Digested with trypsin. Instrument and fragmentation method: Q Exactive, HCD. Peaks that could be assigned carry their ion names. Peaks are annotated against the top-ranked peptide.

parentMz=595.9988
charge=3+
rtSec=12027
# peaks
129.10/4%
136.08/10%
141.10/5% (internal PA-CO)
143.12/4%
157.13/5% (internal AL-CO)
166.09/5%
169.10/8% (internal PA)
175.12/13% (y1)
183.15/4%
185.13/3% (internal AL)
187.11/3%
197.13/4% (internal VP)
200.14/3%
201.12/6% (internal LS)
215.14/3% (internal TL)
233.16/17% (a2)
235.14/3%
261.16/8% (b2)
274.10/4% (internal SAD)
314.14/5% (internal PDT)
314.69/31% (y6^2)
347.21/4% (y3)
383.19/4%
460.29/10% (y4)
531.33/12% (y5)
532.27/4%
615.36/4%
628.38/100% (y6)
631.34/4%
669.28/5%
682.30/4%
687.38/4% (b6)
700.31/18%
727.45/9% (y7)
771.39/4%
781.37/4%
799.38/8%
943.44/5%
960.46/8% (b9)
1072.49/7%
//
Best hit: IFPDTLSADVVPALTAR, very strong, 99%
Mods: none; Chemical formula: C81H132N20O25; Monoisotopic mass: 1784.9672 Da; Cleavages seen: 9 of 16; Measured neutral mass: 1784.975 Da; Specificity: one end was not made by the enzyme; Residues the ladder does not order: I1-F2, P3-L6, S7-D9, T15-A16